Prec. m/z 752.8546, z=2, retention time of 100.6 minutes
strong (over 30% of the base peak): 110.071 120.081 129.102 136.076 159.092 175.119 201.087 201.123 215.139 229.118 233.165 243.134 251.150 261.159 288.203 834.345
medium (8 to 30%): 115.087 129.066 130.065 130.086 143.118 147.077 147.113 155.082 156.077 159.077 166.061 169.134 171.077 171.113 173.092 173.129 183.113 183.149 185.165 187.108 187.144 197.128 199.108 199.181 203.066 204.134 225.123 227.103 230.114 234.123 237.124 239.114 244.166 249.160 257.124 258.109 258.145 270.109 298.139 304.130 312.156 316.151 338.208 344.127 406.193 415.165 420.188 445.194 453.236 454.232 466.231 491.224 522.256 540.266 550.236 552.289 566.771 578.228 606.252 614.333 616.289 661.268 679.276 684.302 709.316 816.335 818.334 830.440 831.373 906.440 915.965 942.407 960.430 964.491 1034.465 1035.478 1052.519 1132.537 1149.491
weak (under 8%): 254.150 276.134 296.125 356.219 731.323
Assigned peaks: 110.071 is imm. H, 136.076 is imm. Y, 156.077 is y1, 215.139 is a2, 225.123 is b2-H2O, 239.114 is y2-H2O, 243.134 is b2, 257.124 is y2, 298.139 is internal-LDS-H2O, 316.151 is internal-LDS, 338.208 is b3-H2O, 344.127 is internal-PMD, 356.219 is b3, 415.165 is internal-PMDA, 420.188 is y3, 453.236 is b4-H2O, 491.224 is y4, 540.266 is b5-H2O, 578.228 is internal-PMDAY, 606.252 is y5, 679.276 is internal-PMDAYT, 816.335 is y7-H2O, 834.345 is y7, 1034.465 is y9, 1149.491 is y10
Best candidate: ELLDSLPMDAYTH, very high, 99%
Modified residues: none | Formula: C66H101N15O23S | Monoisotopic mass: 1503.6915 Da | Mass error: +2.1 ppm | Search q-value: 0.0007 | From protein: Ganglioside-induced differentiation-associated protein 1 (GDAP1, A6QQZ0) | Species: Bos taurus | Precursor neutral mass: 1503.695 Da | Cleavage: one end was not made by the enzyme | Order not shown by the fragments: E1-L2, S5-L6, P7-M8

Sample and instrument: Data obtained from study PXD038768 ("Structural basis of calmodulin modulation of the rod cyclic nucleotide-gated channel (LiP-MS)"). The origin of the sample is Bos taurus. Rod outer segments in LiP buffer, calmodulin titration, 5 min proteinase K or water, boiled, deoxycholate, TCEP/iodoacetamide, trypsin/Lys-C, C18 cleanup; Easy-nLC 1200 C18 120 min gradient, Orbitrap Exploris 480, 41-window DIA; pooled DDA for library. Sample details: material: rod outer segment membranes. The enzyme used for digestion was trypsin. Instrument used: Orbitrap Exploris 480. Fragmentation used: HCD.